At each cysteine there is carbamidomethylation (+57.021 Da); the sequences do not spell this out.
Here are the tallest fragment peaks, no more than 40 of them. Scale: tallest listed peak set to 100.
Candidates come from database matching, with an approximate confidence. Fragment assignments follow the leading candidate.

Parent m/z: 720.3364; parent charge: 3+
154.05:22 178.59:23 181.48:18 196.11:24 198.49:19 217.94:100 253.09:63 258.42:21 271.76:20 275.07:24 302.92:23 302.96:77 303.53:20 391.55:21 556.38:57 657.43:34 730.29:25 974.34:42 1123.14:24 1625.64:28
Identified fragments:
b2	253.09
y5	556.38
y6	657.43
b6	730.29
b8	974.34
First choice: DHANYEEDENGDITPIKAK (90%)
Elemental formula: C91H139N25O36
Theoretical neutral mass: 2157.9815 Da
Error: +2.7 ppm
Intensity explained: 32%
Backbone bonds with an ion: 5 of 18

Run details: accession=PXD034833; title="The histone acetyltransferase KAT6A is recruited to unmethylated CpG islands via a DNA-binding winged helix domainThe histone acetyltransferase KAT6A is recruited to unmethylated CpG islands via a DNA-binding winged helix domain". This sample is of Homo sapiens origin. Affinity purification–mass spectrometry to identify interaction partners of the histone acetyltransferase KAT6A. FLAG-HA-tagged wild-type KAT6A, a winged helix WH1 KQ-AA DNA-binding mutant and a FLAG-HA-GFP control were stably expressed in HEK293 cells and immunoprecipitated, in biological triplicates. Conditions of this sample: strain: HEK293; material: cells; extract: FLAG immunoprecipitation. Proteins were proteolysed with trypsin. Setup: Q Exactive HF, HCD.